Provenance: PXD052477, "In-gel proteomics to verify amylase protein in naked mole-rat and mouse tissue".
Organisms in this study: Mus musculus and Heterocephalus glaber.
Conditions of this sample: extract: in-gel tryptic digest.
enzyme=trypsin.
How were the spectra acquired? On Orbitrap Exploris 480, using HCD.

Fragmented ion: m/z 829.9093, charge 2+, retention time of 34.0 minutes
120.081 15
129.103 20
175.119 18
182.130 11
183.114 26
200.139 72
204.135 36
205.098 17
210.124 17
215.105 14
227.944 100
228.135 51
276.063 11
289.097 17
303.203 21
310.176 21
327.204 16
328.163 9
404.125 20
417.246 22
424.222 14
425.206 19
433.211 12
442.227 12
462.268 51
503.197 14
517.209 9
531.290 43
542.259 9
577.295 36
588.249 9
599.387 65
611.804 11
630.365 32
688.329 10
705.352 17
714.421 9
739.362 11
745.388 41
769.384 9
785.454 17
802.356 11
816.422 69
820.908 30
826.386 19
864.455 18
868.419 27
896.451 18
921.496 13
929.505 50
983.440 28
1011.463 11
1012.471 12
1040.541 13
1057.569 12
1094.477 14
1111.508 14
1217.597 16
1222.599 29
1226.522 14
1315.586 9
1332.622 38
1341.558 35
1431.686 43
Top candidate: QVVDC(cam)QLADVNNVGK
Confidence: 0.90
Formula: C68H115N21O25S; Monoisotopic mass: 1657.8094 Da; Error: -3.2 ppm; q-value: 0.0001; Protein's organism: Heterocephalus glaber; Order taken from the database: Q1-V2, D9-V10, G14-K15
Matched peaks: 129.103 y1-H2O | 200.139 a2 | 204.135 y2 | 210.124 b2-H2O | 215.105 internal VD | 228.135 b2 | 276.063 internal DC(cam) | 289.097 internal C(cam)Q | 303.203 y3 | 310.176 b3-NH3 | 327.204 b3 | 328.163 internal VNN | 404.125 internal DC(cam)Q | 417.246 y4 | 424.222 b4-H2O | 425.206 b4-NH3 | 442.227 b4 | 517.209 internal DC(cam)QL | 531.290 y5 | 745.388 y7 | 816.422 y8 | 820.908 parent-H2O^2 | 929.505 y9 | 1011.463 b9-H2O | 1012.471 b9-H2O+i | 1040.541 y10-NH3 | 1057.569 y10 | 1111.508 b10-NH3 | 1217.597 y11 | 1315.586 y12-NH3 | 1332.622 y12 | 1431.686 y13